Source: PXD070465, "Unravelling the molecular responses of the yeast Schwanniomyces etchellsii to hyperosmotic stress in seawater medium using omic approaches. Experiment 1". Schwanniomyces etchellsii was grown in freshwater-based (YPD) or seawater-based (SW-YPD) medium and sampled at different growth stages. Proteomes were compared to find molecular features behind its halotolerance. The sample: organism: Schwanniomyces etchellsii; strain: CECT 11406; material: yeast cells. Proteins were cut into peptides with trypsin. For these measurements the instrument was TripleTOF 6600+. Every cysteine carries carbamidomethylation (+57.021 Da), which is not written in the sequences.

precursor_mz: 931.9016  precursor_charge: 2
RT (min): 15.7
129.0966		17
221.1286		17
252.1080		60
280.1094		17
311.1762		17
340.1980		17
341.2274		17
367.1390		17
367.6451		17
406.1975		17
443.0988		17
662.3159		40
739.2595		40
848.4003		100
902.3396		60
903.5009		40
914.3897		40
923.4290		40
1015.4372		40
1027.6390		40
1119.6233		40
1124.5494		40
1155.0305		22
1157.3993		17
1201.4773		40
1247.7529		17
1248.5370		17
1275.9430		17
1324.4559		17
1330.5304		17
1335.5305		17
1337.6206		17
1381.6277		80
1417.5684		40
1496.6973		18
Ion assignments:
662.3159	y7+
848.4003	y8+
1124.5494	y10+
1381.6277	y12+
252.1080	b2+
367.1390	b3+
739.2595	b6+
902.3396	b7+
1201.4773	b9+
1330.5304	b10+
1417.5684	b11+
Hits:
1. HNDDEQYIWESNAGGK [99%]
PTMs: none; Formula: C79H111N23O30; Calculated mass: 1861.7867 Da; Measured neutral mass: 1861.789 Da; Order taken from the database: H1-N2, E5-Q6, N12-K16